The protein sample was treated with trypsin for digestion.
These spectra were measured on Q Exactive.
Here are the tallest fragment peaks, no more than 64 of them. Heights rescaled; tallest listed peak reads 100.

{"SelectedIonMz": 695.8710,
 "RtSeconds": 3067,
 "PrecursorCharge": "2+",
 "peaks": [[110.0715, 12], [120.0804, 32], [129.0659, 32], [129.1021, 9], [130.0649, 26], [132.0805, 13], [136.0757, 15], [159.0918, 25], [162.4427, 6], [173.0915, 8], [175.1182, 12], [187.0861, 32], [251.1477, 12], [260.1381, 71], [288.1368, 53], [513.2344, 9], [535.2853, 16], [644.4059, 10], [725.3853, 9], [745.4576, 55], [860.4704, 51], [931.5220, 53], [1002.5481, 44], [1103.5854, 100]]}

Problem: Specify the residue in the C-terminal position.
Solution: Arginine, symbol R.

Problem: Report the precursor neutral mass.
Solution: Using (m/z − 1.00728) × 2, the mass is 1389.727 Da.

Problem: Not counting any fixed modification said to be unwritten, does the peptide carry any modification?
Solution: No reportable modification.

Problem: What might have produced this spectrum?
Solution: TWTAADTAALITR
Match confidence: 99%

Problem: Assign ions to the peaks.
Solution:
y1	175.1182
y6	644.4059
y7	745.4576
y8	860.4704
y9	931.5220
y10	1002.5481
y11	1103.5854
b2	288.1368
a2	260.1381
TA internal	173.0915
immonium W	159.0918

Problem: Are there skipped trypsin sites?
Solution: It has none.

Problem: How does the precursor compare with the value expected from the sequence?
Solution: The calculated m/z equals 695.8699; accordingly, the error equals +1.6 ppm.

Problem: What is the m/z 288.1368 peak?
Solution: That peak, m/z 288.1368, is b2: the first 2 residues (TW), charge 1+.

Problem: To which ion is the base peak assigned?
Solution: mz=1103.5854; ion=y11; description=the last 11 residues (TAADTAALITR), charge 1+